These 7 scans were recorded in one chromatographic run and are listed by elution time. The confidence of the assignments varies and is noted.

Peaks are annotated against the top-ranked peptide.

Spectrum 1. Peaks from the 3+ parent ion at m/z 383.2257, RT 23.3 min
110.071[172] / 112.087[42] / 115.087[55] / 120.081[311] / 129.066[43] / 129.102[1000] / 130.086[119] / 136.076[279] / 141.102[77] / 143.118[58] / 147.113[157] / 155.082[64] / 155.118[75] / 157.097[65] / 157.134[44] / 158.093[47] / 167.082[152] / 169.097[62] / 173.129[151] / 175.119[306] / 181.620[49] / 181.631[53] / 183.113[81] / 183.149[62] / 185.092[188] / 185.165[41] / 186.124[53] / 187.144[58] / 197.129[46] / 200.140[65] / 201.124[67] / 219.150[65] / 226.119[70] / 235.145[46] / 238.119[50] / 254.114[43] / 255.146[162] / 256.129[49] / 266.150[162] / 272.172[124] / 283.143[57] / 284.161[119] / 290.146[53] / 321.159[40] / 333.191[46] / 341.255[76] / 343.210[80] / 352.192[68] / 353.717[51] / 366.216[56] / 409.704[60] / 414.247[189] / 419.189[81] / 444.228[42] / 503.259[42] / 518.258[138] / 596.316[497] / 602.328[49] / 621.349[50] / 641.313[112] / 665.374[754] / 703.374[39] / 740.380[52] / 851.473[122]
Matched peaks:
y1 +K	147.113
y4++ +QPP	235.145
y1-H2O	129.102
y1-NH3	130.086
b3-H2O++	169.097
immonium R-NH3	112.087
Potential peptides:
1. KPERPAQPPK	low

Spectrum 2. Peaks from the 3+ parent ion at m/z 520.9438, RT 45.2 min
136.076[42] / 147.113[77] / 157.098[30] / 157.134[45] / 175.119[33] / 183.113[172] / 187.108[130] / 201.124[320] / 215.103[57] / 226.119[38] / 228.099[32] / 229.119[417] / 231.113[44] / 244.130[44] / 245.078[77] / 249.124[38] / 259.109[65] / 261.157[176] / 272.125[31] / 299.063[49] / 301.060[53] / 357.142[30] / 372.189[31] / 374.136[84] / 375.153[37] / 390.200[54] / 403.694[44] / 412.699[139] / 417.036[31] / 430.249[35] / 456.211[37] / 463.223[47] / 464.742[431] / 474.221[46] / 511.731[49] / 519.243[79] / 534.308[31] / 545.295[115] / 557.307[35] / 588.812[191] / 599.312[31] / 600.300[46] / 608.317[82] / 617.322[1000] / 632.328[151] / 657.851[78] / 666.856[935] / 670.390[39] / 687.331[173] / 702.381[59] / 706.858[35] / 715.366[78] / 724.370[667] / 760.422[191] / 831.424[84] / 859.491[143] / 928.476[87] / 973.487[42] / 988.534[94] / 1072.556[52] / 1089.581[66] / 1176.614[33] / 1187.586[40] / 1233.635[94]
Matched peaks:
y1 +K	147.113
y2 +N	261.157
y3 +E	390.200
y4 +E	519.243
y5 +L	632.328
y6 +K	760.422
y7 +V	859.491
y7++	430.249
y8 +E	988.534
y9 +T	1089.581
y9++	545.295
y10 +S	1176.614
y10++	588.812
y11 +G	1233.635
y11++	617.322
y12++ +V	666.856
y13++ +D	724.370
b2 +LD	229.119
y2-NH3	244.130
y3-H2O	372.189
y9-NH3	1072.556
y11-H2O++	608.317
y12-H2O++	657.851
y13-H2O++	715.366
a2	201.124
internal-VG	157.098
internal-DV-CO	187.108
internal-DV	215.103
internal-DVG	272.125
internal-GSTE	375.153
Potential peptides:
1. LDVGSTEVKLEENK	high
Modifications: none
Calculated monoisotopic mass: 1559.8043 Da
Mass error: +3.4 ppm

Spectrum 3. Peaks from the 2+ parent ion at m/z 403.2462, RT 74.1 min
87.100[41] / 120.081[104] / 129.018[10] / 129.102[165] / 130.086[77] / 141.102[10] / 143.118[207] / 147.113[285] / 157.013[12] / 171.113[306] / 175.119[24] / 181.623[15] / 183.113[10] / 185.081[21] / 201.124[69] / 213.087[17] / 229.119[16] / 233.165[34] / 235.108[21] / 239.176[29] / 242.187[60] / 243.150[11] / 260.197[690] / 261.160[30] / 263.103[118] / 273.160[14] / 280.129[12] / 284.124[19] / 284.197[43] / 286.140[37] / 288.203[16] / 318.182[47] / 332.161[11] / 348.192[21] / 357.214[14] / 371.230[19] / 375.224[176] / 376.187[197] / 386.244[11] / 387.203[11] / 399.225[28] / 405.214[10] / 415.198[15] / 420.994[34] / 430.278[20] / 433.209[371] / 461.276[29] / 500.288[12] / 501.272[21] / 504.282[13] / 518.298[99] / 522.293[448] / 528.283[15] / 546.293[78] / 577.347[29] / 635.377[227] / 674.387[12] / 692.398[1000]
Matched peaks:
y1 +K	147.113
y2 +I	260.197
y3 +D	375.224
y4 +F	522.293
y5 +I	635.377
y6 +G	692.398
b2 +LG	171.113
b3 +I	284.197
b5 +FD	546.293
y1-H2O	129.102
y1-NH3	130.086
y2-H2O	242.187
y3-H2O	357.214
y4-H2O	504.282
y6-H2O	674.387
b5-H2O	528.283
a2	143.118
a5	518.298
internal-DI-CO	201.124
internal-DI	229.119
internal-IF-CO	233.165
internal-FD-CO	235.108
internal-IF	261.160
internal-FD	263.103
internal-GIF	318.182
internal-IFD	376.187
internal-GIFD	433.209
immonium F	120.081
Potential peptides:
1. LGIFDIK	high
Modifications: none
Calculated monoisotopic mass: 804.4745 Da
Mass error: +4.1 ppm
Species: Cricetulus griseus

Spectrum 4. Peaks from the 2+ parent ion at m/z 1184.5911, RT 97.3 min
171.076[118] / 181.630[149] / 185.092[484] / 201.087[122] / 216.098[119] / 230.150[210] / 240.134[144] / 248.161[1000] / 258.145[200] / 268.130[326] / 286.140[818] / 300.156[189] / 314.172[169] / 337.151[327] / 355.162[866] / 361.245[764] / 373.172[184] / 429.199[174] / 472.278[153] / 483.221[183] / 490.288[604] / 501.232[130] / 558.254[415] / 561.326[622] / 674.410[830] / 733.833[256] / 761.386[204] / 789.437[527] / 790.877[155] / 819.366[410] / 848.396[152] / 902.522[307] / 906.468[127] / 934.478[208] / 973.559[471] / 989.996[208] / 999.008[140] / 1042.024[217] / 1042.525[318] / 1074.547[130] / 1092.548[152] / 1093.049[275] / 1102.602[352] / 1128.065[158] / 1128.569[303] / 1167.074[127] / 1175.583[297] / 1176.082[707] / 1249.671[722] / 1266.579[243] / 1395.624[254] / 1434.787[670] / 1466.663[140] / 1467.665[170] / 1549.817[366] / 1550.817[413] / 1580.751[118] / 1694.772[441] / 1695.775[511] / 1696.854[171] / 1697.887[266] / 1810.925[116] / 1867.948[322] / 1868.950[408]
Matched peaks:
y2 +TK	248.161
y3 +L	361.245
y4 +E	490.288
y5 +A	561.326
y6 +L	674.410
y7 +D	789.437
y8 +L	902.522
y9 +A	973.559
y10 +E	1102.602
y11 +F	1249.671
y13 +GK	1434.787
y14 +D	1549.817
y16 +NF	1810.925
y17 +G	1867.948
y17++	934.478
y19++ +SQ	1042.024
y20++ +T	1092.548
y21++ +A	1128.065
b2 +[Acetyl]-AA	185.092
b3 +T	286.140
b4 +S	373.172
b5 +Q	501.232
b6 +G	558.254
b8 +NF	819.366
b12	1266.579
b13 +E	1395.624
b14 +A	1466.663
b14++	733.833
b16 +LD	1694.772
y2-H2O	230.150
y4-H2O	472.278
y18-NH3++	989.996
b3-H2O	268.130
b4-H2O	355.162
b5-H2O	483.221
a3	258.145
parent-H2O++	1175.583
parent-NH3++	1176.082
internal-EA	201.087
internal-SQ	216.098
internal-ALD	300.156
internal-EAL	314.172
internal-EALD	429.199
y19++ M+1	1042.525
y20++ M+1	1093.049
y21++ M+1	1128.569
b14 M+1	1467.665
y14 M+1	1550.817
b16 M+1	1695.775
y17 M+1	1868.950
Potential peptides:
1. [Acetyl]-AATSQGNFDGKFEALDLAELTK	high
Modifications: acetylation on the N-terminus
Calculated monoisotopic mass: 2367.1594 Da
Mass error: +3.5 ppm
Species: Cricetulus griseus

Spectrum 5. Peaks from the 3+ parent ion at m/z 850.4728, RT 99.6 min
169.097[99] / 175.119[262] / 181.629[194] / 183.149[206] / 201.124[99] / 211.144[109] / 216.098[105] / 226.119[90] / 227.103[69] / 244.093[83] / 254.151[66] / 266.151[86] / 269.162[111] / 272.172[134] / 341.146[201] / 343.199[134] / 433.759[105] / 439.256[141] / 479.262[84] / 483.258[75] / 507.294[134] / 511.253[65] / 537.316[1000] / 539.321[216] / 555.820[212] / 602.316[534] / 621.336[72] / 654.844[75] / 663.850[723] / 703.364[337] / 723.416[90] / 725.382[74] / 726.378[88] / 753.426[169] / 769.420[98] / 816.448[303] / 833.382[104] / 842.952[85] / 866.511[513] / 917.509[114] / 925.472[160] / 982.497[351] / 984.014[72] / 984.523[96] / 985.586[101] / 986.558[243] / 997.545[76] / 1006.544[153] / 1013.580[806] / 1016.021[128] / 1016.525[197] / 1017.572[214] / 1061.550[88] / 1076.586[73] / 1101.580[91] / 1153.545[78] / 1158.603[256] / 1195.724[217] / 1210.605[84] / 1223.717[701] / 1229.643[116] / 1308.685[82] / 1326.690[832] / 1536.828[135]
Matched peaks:
y5	602.316
y6 +T	703.364
y7 +L	816.448
y9 +GL	986.558
y10 +D	1101.580
y11 +G	1158.603
y12 +A	1229.643
y13 +P	1326.690
y13++	663.850
y15 +PL	1536.828
b7	753.426
b8 +I	866.511
b8++	433.759
b9 +F	1013.580
b9++	507.294
b10++ +P	555.820
b11 +L	1223.717
y13-H2O	1308.685
y13-H2O++	654.844
b4-NH3	479.262
a9	985.586
a11	1195.724
internal-PA	169.097
internal-PI-CO	183.149
internal-IS	201.124
internal-PI	211.144
internal-PAG	226.119
internal-PE	227.103
internal-AGD	244.093
internal-PAGD	341.146
internal-PAGDGL	511.253
Potential peptides:
1. ERPISLGIFPLPAGDGLLTPETQK	high
Modifications: none
Calculated monoisotopic mass: 2548.3901 Da
Mass error: +2.5 ppm

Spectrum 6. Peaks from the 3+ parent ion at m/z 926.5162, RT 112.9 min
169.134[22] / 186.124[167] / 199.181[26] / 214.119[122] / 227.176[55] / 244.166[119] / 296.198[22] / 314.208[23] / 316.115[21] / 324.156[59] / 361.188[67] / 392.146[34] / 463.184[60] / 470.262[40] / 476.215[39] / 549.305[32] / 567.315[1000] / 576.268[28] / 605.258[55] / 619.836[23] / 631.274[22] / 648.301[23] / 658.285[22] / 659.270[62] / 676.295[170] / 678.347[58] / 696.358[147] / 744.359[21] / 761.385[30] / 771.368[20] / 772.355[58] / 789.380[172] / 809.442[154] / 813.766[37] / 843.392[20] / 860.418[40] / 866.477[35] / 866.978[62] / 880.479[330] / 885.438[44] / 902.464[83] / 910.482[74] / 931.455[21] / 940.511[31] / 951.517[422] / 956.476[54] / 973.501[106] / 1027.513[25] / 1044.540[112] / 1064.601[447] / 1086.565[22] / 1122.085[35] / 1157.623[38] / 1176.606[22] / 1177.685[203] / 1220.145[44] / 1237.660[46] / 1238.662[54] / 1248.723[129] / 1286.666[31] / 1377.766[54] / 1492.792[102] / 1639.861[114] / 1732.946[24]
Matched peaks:
y11	1237.660
y16++	866.477
b2 +LL	227.176
y15-NH3++	809.442
a2	199.181
y16++ M+1	866.978
y11 M+1	1238.662
Potential peptides:
1. LLLPVAEYFPGVQLPPHLSPFVSEK	low
Another precursor seems to contribute: NVFDEAILAALEPPEPK, 2+, precursor 926.99. Ions: b2 214.119, y2 244.166, b3 361.188, y4 470.262, b4 476.215, y5 567.315, b5 605.258, b6 676.295, y6 696.358, b7 789.380, y8 880.479, b8 902.464, y9 951.517, b9 973.501, b10 1044.540, y10 1064.601, b11 1157.623, y11 1177.685, y12 1248.723, b12 1286.666, y13 1377.766, y14 1492.792, y15 1639.861

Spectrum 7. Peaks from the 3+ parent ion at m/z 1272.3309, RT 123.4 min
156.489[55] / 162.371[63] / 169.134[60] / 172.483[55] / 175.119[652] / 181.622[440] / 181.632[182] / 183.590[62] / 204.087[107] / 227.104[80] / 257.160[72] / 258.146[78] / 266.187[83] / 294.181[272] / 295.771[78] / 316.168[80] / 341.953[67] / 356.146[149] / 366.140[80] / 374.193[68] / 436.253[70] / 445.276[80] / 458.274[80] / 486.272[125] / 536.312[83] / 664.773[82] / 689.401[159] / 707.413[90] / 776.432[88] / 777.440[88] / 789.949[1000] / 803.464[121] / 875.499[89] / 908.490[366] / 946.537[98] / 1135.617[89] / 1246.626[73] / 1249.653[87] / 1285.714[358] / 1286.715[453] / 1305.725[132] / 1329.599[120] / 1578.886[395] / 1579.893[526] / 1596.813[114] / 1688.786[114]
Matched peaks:
y4	445.276
y6 +PF	689.401
y7 +S	776.432
y8 +V	875.499
y9 +A	946.537
y12 +PEL	1285.714
y15 +PPV	1578.886
y15++	789.949
b5	486.272
b9	908.490
b14	1596.813
y2-H2O	257.160
y2-NH3	258.146
a5	458.274
internal-PPV	294.181
internal-PAF	316.168
internal-PEE	356.146
internal-PVPEL	536.312
y7 M+1	777.440
y12 M+1	1286.715
y15 M+1	1579.893
Potential peptides:
1. GPAFLPDPIPWEYIGPEEVEPPVPELAVSPFAVQK	fairly high
Modifications: none
Calculated monoisotopic mass: 3813.9546 Da
Mass error: +4.3 ppm

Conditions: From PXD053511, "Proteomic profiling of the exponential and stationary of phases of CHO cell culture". The sample originates from Cricetulus griseus. Experimental condition: strain: CHO-K1GS (non-antibody producing); material: cell pellet; medium: CD FortiCHO with 4 mM L-glutamine; treatment: cycloheximide before harvest; dose: 100 µg/ml for 5 min; time: 96 h (exponential phase). The sample was digested using trypsin. Tandem mass spectra were obtained on Orbitrap Eclipse by means of HCD fragmentation.